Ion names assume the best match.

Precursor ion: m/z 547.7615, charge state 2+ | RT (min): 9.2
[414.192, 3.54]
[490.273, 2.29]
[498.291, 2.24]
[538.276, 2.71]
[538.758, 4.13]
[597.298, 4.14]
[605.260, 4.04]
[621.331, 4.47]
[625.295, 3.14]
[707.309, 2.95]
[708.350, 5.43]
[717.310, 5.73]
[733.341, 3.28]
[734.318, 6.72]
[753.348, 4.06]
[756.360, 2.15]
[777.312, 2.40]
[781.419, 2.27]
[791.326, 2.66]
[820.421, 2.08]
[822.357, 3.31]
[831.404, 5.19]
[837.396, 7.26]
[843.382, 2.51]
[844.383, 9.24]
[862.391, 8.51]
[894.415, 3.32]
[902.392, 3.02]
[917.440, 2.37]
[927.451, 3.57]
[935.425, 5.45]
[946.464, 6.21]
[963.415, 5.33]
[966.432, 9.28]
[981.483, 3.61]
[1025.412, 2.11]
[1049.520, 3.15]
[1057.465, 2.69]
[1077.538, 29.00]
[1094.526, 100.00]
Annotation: y4 = 490.273 | y5 = 621.331 | y6 = 708.350 | y7 = 837.396 | y8 = 966.432 | b5 = 605.260 | b6 = 733.341 | b7 = 862.391 | b8 = 963.415 | b7-H2O = 844.383 | a8 = 935.425 | p-H2O 2+ = 538.758 | p = 1094.526
ID: KEESMKETL
Confidence: good, 90%
Molecular formula: C45H79N11O18S | Explained intensity: 59% | Bond coverage: 8 of 8 | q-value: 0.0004 | Order not shown by the fragments: none

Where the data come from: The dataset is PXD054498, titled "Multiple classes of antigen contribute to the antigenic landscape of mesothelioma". Species sampled: Homo sapiens. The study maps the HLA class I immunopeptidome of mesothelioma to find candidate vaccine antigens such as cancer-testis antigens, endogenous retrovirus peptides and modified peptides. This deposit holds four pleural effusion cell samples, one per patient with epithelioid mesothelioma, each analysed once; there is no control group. Conditions of this sample: material: pleural effusion cells; clinical group: epithelioid malignant pleural mesothelioma; extract: HLA class I peptides (W6/32 immunoprecipitation). Enzyme: none (no digestion step). Instrument | Bruker Daltonics timsTOF series.